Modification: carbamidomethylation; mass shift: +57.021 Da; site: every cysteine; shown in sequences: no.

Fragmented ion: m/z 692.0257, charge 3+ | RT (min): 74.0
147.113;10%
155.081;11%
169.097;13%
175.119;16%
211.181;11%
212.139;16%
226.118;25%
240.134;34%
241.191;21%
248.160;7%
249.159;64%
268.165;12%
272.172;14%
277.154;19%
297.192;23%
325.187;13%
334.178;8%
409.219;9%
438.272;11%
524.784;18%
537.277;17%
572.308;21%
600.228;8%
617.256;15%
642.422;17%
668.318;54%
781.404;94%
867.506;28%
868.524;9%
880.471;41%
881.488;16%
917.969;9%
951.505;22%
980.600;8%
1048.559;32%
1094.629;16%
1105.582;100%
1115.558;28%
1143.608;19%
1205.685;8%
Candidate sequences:
1. [+26.0157]-VNFDDYTVNLGGLKDHIK (prob. 35%)
Neutral mass: 2073.055 Da
Identified fragments: 147.113 (y1) | 212.139 (a2) | 240.134 (b2) | 600.228 (b5-NH3) | 617.256 (b5) | 867.506 (y8) | 917.969 (y16^2) | 1094.629 (y10)

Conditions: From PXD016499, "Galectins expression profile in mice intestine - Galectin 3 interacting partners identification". Sample from Mus musculus. Sample conditions: strain: C57BL/6; material: jejunum enterocytes. The sample was digested using trypsin. Fragmentation used: HCD.